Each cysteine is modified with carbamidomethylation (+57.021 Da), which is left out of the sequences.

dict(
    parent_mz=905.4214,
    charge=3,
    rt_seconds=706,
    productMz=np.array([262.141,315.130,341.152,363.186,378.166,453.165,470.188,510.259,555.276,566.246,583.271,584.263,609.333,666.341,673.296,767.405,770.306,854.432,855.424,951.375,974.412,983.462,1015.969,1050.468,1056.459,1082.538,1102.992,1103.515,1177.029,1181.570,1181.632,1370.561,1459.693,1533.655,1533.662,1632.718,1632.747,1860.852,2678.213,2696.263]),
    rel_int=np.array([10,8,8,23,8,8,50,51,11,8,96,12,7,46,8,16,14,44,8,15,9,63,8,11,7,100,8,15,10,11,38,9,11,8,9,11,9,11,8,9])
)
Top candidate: NPEEIPW(kyn)GEAGADYVVESTGVFTDK, probability 0.80
Matched peaks: y2+ = 262.14, y3+ = 363.19, y4+ = 510.26, y5+ = 609.33, y6+ = 666.34, y7+ = 767.41, y8+ = 854.43, y9+ = 983.46, y10+ = 1082.54, y13+ = 1459.69, b3+ = 341.15, b4+ = 470.19, b5+ = 583.27, b9+ = 1056.46, b13+ = 1370.56, b14+ = 1533.66, b15+ = 1632.72, b17+ = 1860.85, b4-NH3+ = 453.17, b5-NH3+ = 566.25, a5+ = 555.28, GEAG internal = 315.13, DYV internal = 378.17

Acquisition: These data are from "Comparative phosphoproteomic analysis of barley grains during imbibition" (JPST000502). Recorded for this sample: organism: Hordeum vulgare; strain: Golden Promise; material: embryo; extract: phosphopeptide enrichment (HAMMOC, titania). Protein digestion was performed with trypsin. What were the spectra measured on? TripleTOF 5600.